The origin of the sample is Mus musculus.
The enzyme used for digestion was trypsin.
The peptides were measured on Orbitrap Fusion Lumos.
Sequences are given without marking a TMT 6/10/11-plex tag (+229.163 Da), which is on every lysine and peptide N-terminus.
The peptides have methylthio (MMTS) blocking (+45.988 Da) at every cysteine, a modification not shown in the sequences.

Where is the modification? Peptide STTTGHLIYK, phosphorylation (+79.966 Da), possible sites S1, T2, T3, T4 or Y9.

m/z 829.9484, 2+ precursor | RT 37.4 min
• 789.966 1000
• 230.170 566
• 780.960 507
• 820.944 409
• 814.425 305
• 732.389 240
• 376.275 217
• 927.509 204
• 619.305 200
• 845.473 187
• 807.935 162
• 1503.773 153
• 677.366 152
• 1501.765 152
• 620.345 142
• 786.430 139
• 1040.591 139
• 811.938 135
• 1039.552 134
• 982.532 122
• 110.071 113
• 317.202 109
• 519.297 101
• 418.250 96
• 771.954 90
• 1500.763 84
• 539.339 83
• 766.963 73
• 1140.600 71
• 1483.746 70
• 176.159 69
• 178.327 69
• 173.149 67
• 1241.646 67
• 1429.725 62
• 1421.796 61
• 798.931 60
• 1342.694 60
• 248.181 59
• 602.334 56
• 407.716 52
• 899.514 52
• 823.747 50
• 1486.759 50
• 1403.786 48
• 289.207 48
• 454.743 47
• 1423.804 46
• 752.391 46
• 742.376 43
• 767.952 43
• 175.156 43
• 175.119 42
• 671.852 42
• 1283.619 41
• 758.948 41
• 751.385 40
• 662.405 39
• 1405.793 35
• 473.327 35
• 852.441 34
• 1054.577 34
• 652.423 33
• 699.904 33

The ion evidence from y3 at 732.389, b6 at 814.425 and b7 at 927.509 matches a modified Y9 and not a modification on T4. The ions y3 at 732.389, b6 at 814.425 and b7 at 927.509 fit Y9 and not T3. Compatible with y3 at 732.389, b6 at 814.425 and b7 at 927.509: Y9. Not compatible: T2. The modification is assigned to Y9: STTTGHLIY[Phospho]K.

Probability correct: 99%
Fragment assignments: 376.275: y1 +K | 619.305: y2 +Y[Phospho] | 732.389: y3 +I | 845.473: y4 +L | 982.532: y5 +H | 1039.552: y6 +G | 1140.600: y7 +T | 1241.646: y8 +T | 1342.694: y9 +T | 671.852: y9++ | 317.202: b1 +S | 418.250: b2 +T | 519.297: b3 +T | 620.345: b4 +T | 677.366: b5 +G | 814.425: b6 +H | 407.716: b6++ | 927.509: b7 +L | 1040.591: b8 +I | 1283.619: b9 +Y[Phospho] | 602.334: b4-H2O | 289.207: a1 | 786.430: a6 | 899.514: a7 | 780.960: precursor-H3PO4++ | 820.944: precursor-H2O++ | 110.071: immonium H | 230.170: cleaved tag